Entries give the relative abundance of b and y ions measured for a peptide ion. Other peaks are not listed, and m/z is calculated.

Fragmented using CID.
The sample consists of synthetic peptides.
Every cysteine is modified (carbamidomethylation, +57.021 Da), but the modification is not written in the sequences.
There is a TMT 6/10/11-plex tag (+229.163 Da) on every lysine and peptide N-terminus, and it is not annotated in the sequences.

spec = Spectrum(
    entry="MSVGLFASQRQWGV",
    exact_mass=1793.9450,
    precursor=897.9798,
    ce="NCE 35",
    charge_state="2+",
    peak_list=[(361.1870,20,"y(3)"),(430.7223,3,"y(7)++"),(448.2427,32,"b(2)"),(466.2408,3,"y(8)++"),(489.2456,2,"y(4)"),(539.7751,3,"y(9)++"),(547.3112,21,"b(3)"),(596.3171,6,"y(10)++"),(604.3326,43,"b(4)"),(624.8278,11,"y(11)++"),(645.3467,36,"y(5)"),(653.8606,45,"b(10)++"),(674.3621,8,"y(12)++"),(717.4167,100,"b(5)"),(773.4053,21,"y(6)"),(810.9296,70,"b(12)++"),(839.4402,61,"b(13)++"),(860.4373,68,"y(7)"),(864.4851,66,"b(6)"),(931.4744,26,"y(8)"),(935.5222,37,"b(7)"),(1022.5542,16,"b(8)"),(1078.5428,51,"y(9)"),(1150.6128,11,"b(9)"),(1191.6270,16,"y(10)"),(1248.6484,55,"y(11)"),(1306.7139,6,"b(10)"),(1347.7168,18,"y(12)"),(1434.7488,43,"y(13)"),(1620.8518,6,"b(12)")]
)

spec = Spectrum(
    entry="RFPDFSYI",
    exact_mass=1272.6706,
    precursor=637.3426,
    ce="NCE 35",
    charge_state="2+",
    peak_list=[(295.1652,7,"y(2)"),(373.2133,100,"b(4)++"),(382.1973,1,"y(3)"),(386.2713,7,"b(1)"),(446.7476,6,"b(5)++"),(490.2636,28,"b(6)++"),(529.2657,8,"y(4)"),(533.3397,5,"b(2)"),(571.7952,79,"b(7)++"),(630.3925,3,"b(3)"),(741.3454,4,"y(6)"),(745.4194,16,"b(4)"),(888.4138,3,"y(7)"),(892.4879,3,"b(5)"),(979.5199,10,"b(6)"),(1142.5833,3,"b(7)")]
)

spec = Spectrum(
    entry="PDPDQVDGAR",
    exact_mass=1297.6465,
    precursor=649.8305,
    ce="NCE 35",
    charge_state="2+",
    peak_list=[(303.1775,32,"y(3)"),(418.2045,1,"y(4)"),(442.2499,100,"b(2)"),(654.3297,6,"b(4)"),(782.3882,4,"b(5)"),(857.4112,88,"y(8)"),(881.4566,4,"b(6)"),(972.4381,1,"y(9)"),(996.4836,38,"b(7)"),(1053.5050,1,"b(8)"),(1124.5421,3,"b(9)")]
)

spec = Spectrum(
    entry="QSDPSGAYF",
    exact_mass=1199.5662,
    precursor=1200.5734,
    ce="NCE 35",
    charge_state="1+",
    peak_list=[(358.2288,3,"b(1)"),(445.2608,5,"b(2)"),(560.2878,100,"b(3)"),(641.2930,4,"y(6)"),(744.3726,5,"b(5)"),(801.3940,9,"b(6)"),(872.4312,30,"b(7)"),(1035.4945,34,"b(8)")]
)

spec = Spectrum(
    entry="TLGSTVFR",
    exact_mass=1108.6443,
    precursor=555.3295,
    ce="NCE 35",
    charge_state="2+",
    peak_list=[(175.1190,26,"y(1)"),(261.6554,4,"y(4)++"),(305.1714,36,"y(5)++"),(322.1874,8,"y(2)"),(331.2179,33,"b(1)"),(390.2242,1,"y(7)++"),(421.2558,6,"y(3)"),(444.3019,24,"b(2)"),(501.3234,15,"b(3)"),(522.3035,8,"y(4)"),(588.3555,13,"b(4)"),(609.3355,9,"y(5)"),(666.3569,45,"y(6)"),(689.4031,55,"b(5)"),(779.4410,54,"y(7)"),(788.4716,100,"b(6)"),(935.5400,61,"b(7)")]
)

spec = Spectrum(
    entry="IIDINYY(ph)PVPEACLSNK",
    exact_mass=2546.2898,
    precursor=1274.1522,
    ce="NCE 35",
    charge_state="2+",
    peak_list=[(376.2757,6,"y(1)"),(456.3383,11,"b(2)"),(490.3187,5,"y(2)"),(571.3653,73,"b(3)"),(574.3026,1,"y(8)++"),(577.3507,8,"y(3)"),(672.3632,2,"y(10)++"),(684.4493,32,"b(4)"),(690.4348,7,"y(4)"),(798.4922,43,"b(5)"),(850.4654,12,"y(5)"),(875.4097,3,"y(12)++"),(921.5025,32,"y(6)"),(932.4312,3,"y(13)++"),(961.5556,41,"b(6)"),(988.9731,3,"y(14)++"),(1046.4866,6,"y(15)++"),(1050.5452,4,"y(7)"),(1103.0287,4,"y(16)++"),(1147.5979,100,"y(8)"),(1204.5852,73,"b(7)"),(1246.6663,15,"y(9)"),(1301.6381,4,"b(8)"),(1343.7190,98,"y(10)"),(1400.7064,40,"b(9)"),(1497.7592,2,"b(10)"),(1586.7487,34,"y(11)"),(1626.8018,12,"b(11)"),(1697.8389,6,"b(12)"),(1749.8120,27,"y(12)"),(1857.8695,1,"b(13)"),(1863.8550,22,"y(13)"),(1970.9536,4,"b(14)"),(1976.9391,24,"y(14)")]
)

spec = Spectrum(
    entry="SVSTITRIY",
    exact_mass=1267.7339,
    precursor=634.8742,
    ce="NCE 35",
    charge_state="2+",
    peak_list=[(317.2022,44,"b(1)"),(416.2707,33,"b(2)"),(451.2664,9,"y(3)"),(476.7767,2,"y(8)++"),(503.3027,24,"b(3)"),(552.3140,21,"y(4)"),(604.3503,69,"b(4)"),(665.3981,15,"y(5)"),(717.4344,55,"b(5)"),(766.4457,21,"y(6)"),(818.4821,100,"b(6)"),(853.4778,76,"y(7)"),(952.5462,53,"y(8)")]
)